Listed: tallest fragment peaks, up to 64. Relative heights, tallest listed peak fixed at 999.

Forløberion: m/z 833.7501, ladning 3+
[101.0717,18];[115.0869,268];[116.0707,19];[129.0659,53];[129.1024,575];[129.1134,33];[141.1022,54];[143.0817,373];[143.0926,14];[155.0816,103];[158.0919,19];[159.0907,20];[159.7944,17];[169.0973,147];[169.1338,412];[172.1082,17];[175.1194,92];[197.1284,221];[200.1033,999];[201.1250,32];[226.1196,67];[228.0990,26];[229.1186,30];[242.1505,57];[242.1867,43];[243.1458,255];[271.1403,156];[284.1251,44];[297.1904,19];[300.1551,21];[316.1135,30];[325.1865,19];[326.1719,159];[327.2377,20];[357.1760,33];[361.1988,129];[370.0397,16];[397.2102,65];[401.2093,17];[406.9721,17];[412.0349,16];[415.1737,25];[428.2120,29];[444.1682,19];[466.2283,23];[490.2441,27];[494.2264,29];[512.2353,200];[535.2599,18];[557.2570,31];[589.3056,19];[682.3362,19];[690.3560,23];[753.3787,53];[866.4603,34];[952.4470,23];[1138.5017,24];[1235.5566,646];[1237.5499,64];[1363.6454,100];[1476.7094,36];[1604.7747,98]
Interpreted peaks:
mz,ion
175.12,y_1
361.20,y_2
490.24,y_3
589.31,y_4
690.36,y_5
952.45,y_7
1138.50,y_9
1235.56,y_10
1363.65,y_11
682.34,y_11 2+
1604.77,y_14
143.08,b_2
200.10,b_3
271.14,b_4
158.09,y_1-NH3
115.09,a_2
172.11,a_3
243.15,a_4
101.07,int AG-CO
129.07,int AG
141.10,int AP-CO
155.08,int PG
169.10,int AP
169.13,int PV-CO
197.13,int PV
201.13,int TV
226.12,int GAP
229.12,int VE
242.15,int IGA
242.19,int LK
284.13,int PGE
300.16,int VEA
316.11,int EAD
325.19,int GAPV
326.17,int PVE
357.18,int ADIG
397.21,int APVE
512.24,int PVEAD
129.11,imm R
159.09,imm W
Call: AAGAPVEADIGALKPGEMMTVEWR
Match probability: 0.99
Elemental formula: C109H175N29O34S2
Calculated mass: 2498.2298 Da
Mass error: -0.5 ppm
Cleavages seen: 13 of 23
Protein: Ubiquinol-cytochrome c reductase iron-sulfur subunit (qcrA, Q0K6A5)
Position in protein: 48-71
Organism: Cupriavidus necator
Precursor neutral mass: 2498.228 Da
Order not fixed by the main ion series: P5-I10, G11-L13, G16-E17

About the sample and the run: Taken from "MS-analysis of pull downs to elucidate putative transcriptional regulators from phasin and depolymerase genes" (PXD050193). Origin (species): Cupriavidus necator H16. Recorded for this sample: strain: Re2058/pCB113 (derived from H16); material: promoter pull-down eluate from crude protein extract; medium: mineral salts medium with canola oil and urea; treatment: promoter DNA pull-down. The peptides result from digestion with trypsin. The spectra were recorded on Q Exactive HF. These are deconvoluted peaks, so an ion of higher charge, the precursor included, can appear at its 1+ m/z.